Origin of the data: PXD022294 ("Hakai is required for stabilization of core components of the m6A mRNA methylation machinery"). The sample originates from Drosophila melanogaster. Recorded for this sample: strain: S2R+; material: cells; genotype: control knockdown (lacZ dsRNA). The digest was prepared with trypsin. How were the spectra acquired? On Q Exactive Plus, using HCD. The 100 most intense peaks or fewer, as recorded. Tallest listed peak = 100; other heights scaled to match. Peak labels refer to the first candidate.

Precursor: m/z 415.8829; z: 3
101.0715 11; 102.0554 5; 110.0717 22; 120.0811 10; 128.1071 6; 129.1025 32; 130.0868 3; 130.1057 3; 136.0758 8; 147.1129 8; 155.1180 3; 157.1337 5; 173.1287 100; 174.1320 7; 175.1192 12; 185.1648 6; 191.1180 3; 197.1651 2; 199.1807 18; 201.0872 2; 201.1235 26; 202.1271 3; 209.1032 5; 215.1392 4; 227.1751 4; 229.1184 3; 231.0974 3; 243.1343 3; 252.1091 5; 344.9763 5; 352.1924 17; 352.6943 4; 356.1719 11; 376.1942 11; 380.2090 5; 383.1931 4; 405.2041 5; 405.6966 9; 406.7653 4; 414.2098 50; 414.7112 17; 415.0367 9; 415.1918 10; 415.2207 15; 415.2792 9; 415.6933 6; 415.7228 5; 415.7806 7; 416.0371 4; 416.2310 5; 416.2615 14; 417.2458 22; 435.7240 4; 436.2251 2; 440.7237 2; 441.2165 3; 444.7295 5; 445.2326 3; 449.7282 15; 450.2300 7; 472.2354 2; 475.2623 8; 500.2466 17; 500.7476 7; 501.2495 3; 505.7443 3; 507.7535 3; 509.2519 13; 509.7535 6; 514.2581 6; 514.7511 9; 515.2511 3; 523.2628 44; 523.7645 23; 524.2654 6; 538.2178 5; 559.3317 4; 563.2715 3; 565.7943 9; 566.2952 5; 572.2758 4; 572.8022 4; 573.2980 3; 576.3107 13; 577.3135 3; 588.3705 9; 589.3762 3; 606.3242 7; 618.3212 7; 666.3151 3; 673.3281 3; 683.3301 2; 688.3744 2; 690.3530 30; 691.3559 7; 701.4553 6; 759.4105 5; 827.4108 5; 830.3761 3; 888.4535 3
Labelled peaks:
m/z 175.1192: y1
m/z 376.1942: y3
m/z 475.2623: y4
m/z 576.3107: y5
m/z 690.3530: y6
m/z 827.4108: y7
m/z 414.2098: y7^2
m/z 449.7282: y8^2
m/z 523.2628: y9^2
m/z 572.8022: y10^2
m/z 201.1235: b2
m/z 435.7240: b8^2
m/z 673.3281: y6-NH3
m/z 405.2041: y7-H2O^2
m/z 405.6966: y7-NH3^2
m/z 440.7237: y8-H2O^2
m/z 441.2165: y8-NH3^2
m/z 514.2581: y9-H2O^2
m/z 514.7511: y9-NH3^2
m/z 173.1287: a2
m/z 209.1032: internal AH
m/z 252.1091: internal HN
m/z 356.1719: internal FAH
m/z 110.0717: immonium H
m/z 120.0811: immonium F
m/z 174.1320: a2 13C
m/z 202.1271: b2 13C
m/z 414.7112: y7^2 13C
m/z 436.2251: b8^2 13C
m/z 450.2300: y8^2 13C
m/z 515.2511: y9-NH3^2 13C
m/z 523.7645: y9^2 13C
m/z 524.2654: y9^2 13C2
m/z 577.3135: y5 13C
m/z 691.3559: y6 13C
Best hit: TVFAHNTVSNR
Probability: 0.99
Error: +0.6 ppm; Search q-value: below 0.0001; Protein: MPN domain-containing protein CG4751 (CG4751, Q9VKJ1); Precursor neutral mass: 1244.627 Da; Order not fixed by the main ion series: S9-N10
Apparently also in the isolation window: LLEEAEQQKR (3+), giving b2 227.1751, y4 559.3317, y5 688.3744, y6 759.4105, y7 888.4535